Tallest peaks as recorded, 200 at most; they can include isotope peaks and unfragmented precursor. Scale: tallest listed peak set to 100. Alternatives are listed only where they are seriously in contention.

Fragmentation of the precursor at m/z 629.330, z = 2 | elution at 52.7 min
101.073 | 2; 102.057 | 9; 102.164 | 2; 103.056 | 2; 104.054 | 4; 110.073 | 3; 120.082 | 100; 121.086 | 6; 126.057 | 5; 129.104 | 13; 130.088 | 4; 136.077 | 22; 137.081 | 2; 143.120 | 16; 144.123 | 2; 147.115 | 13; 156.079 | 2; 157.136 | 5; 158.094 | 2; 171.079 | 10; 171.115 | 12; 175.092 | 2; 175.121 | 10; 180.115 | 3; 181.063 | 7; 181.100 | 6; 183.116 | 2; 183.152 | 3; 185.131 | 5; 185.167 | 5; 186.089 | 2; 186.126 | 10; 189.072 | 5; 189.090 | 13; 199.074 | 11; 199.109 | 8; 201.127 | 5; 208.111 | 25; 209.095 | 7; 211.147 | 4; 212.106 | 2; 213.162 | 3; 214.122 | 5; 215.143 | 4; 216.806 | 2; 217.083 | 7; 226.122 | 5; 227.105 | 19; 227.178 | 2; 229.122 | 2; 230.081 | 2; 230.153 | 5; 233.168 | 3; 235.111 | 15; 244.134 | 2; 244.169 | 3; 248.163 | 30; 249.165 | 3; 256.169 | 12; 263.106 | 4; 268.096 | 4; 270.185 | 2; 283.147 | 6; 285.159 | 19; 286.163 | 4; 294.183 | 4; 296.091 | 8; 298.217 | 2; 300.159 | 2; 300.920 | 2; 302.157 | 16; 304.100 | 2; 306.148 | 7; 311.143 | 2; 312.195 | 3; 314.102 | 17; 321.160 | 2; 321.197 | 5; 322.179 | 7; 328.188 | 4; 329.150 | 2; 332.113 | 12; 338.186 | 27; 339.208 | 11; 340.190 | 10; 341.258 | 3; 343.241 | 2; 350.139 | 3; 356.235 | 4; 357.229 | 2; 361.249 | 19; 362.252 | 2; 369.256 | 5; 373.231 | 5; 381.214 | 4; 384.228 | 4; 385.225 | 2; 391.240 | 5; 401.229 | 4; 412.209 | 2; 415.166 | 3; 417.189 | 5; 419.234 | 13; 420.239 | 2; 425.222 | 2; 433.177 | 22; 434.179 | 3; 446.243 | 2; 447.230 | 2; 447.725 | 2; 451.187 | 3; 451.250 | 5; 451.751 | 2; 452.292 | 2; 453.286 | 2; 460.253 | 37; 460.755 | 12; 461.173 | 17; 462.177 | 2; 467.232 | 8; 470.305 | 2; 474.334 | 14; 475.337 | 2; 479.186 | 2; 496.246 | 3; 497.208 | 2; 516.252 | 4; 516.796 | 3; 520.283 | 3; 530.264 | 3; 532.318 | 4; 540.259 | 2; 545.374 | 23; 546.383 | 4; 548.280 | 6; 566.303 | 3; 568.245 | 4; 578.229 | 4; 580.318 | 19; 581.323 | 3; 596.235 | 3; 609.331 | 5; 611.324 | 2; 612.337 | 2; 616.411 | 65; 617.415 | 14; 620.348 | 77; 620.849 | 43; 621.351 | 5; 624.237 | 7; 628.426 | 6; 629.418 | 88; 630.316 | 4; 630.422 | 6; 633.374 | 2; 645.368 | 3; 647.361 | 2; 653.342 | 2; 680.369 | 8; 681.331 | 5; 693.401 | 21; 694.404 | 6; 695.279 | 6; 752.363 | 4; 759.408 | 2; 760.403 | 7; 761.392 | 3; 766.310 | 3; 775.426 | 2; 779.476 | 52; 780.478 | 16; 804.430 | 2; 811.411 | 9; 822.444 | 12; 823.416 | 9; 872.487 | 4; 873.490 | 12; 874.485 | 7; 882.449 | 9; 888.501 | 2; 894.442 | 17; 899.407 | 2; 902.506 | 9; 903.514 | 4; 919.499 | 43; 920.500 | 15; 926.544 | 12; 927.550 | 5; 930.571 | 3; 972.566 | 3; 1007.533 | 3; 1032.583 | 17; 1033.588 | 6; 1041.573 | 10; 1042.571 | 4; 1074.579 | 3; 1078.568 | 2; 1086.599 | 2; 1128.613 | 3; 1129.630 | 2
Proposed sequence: ESDFYAALITK
P(correct): 0.99
Molecular formula: C58H88N12O19
Monoisotopic mass: 1256.6289 Da
Intensity explained: 35%
Backbone bonds with an ion: 10 of 10
Organism: Leuconostoc gasicomitatum
Measured neutral mass: 1256.645 Da
Assignments:
| m/z | ion |
|---|---|
| 120.082 | immonium F |
| 616.411 | y(6) |
| 779.476 | y(7) |
| 248.163 | y(2) |
| 545.374 | y(5) |
| 136.077 | immonium Y |
| 361.249 | y(3) |
| 314.102 | b(3)-H2O |
| 461.173 | b(4)-H2O |
| 780.478 | y(7) isotope |
| 474.334 | y(4) |
| 617.415 | y(6) isotope |
| 129.104 | y(1)-H2O |
| 147.115 | y(1) |
| 419.234 | internal YAAL |
| 189.090 | a(2) |
| 332.113 | b(3) |
| 256.169 | internal AAL |
| 926.544 | y(8) |
| 199.074 | b(2)-H2O |
| 1041.573 | y(9) |
| 102.057 | a(1) |
| 624.237 | b(5)-H2O |
| 217.083 | b(2) |
| 306.148 | internal YAA |
| 695.279 | b(6)-H2O |
| 121.086 | immonium F isotope |
| 927.550 | y(8) isotope |
| 230.153 | y(2)-H2O |
| 369.256 | internal AALI |
| 130.088 | y(1)-NH3 |
| 1042.571 | y(9) isotope |
| 546.383 | y(5) isotope |
| 350.139 | internal SDF |
| 451.187 | a(4) |
| 249.165 | y(2) isotope |
| 766.310 | b(7)-H2O |
| 1128.613 | y(10) |
| 462.177 | b(4)-H2O isotope |
| 475.337 | y(4) isotope |
| 362.252 | y(3) isotope |
| 137.081 | immonium Y isotope |
| 343.241 | y(3)-H2O |
| 497.208 | internal DFYA |
| 479.186 | b(4) |
| 298.217 | internal ALI |
| 420.239 | internal YAAL isotope |
Likely interfering peptide: QPLPEILEYR, 2+, precursor 629.36. Ions: y(1) 175.121, b(2) 226.122, y(2) 338.186, b(3) 339.208, y(3) 467.232, y(4) 580.318, y(5) 693.401, y(6) 822.444, y(7) 919.499, y(8) 1032.583

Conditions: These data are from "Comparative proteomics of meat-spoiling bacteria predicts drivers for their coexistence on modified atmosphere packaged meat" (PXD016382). The sample: material: bacterial cells; medium: meat simulation medium; time: exponential growth phase. Protease used: trypsin. Spectra were recorded on Q Exactive HF-X using HCD fragmentation.